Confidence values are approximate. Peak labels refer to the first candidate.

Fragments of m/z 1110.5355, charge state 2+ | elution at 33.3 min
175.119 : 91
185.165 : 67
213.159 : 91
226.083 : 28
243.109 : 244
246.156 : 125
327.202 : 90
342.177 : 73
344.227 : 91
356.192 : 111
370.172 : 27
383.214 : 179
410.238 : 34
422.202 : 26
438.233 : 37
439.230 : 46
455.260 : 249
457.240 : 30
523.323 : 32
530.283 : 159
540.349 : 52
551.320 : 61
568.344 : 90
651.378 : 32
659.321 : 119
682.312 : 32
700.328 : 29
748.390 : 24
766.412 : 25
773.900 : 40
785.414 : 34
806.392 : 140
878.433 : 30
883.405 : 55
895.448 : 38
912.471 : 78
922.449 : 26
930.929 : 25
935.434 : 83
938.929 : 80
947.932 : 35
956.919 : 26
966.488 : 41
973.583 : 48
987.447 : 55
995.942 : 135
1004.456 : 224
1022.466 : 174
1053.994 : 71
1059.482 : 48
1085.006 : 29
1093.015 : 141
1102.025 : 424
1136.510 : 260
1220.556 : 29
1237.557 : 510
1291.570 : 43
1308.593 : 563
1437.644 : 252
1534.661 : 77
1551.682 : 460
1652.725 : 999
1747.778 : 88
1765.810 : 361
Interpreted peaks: y1 (175.119); y2 (246.156); y3 (383.214); y4 (530.283); y5 (659.321); y6 (806.392); y7 (935.434); y8 (1022.466); y9 (1136.510); y10 (1237.557); y11 (1308.593); y12 (1437.644); y13 (1551.682); y14 (1652.725); y15 (1765.810); y15(2+) (883.405); y17(2+) (1004.456); y18(2+) (1053.994); b2 (213.159); b3 (327.202); b4 (455.260); b5 (568.344); b8 (912.471); y11-NH3 (1291.570); y13-NH3 (1534.661); y16-NH3(2+) (938.929); y17-NH3(2+) (995.942); b4-NH3 (438.233); b5-NH3 (551.320); b6-H2O (651.378); b7-NH3 (766.412); b8-NH3 (895.448); b9-NH3 (966.488); a2 (185.165); a5 (540.349); prec-NH3(2+) (1102.025); internal NQ (243.109); internal VNQ (342.177); internal NQL (356.192); internal NQLT (457.240)
Proposed peptide: IVNQLTNEATNSEFEFHAR - 99%
Monoisotopic mass: 2219.0607 Da | Precursor mass error: -1.9 ppm | Share of listed intensity explained: 87% | Cleavages seen: 18 of 18 | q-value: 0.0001 | Measured neutral mass: 2219.056 Da | Order not fixed by the main ion series: none

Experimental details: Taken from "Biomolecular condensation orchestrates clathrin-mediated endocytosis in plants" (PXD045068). Sample organism: Arabidopsis thaliana. The enzyme used for digestion was trypsin. Acquired on Q Exactive.